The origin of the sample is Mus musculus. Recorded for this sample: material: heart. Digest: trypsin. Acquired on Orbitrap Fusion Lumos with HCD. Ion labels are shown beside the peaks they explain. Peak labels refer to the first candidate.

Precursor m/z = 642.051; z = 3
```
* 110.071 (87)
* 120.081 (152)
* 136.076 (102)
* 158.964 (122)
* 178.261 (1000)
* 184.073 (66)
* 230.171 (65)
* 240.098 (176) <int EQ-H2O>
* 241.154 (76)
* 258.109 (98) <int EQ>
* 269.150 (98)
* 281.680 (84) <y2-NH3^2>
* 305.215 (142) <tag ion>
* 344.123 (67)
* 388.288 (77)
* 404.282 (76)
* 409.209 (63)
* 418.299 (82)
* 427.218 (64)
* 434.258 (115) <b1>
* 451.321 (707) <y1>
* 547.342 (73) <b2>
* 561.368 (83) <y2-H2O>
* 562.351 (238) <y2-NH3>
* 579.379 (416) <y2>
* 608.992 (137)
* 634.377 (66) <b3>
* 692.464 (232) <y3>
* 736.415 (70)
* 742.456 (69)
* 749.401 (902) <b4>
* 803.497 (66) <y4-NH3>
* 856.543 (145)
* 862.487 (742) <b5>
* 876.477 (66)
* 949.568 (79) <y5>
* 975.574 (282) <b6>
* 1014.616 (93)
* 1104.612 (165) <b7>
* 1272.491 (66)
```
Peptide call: (+304.21)-ELSDLIEQLQK(+304.21) [firm]
PTMs: a TMTpro tag on the N-terminus and a TMTpro tag on K11 | Bonds covered: 10 of 10 | Species: Mus musculus | Residues the ladder does not order: none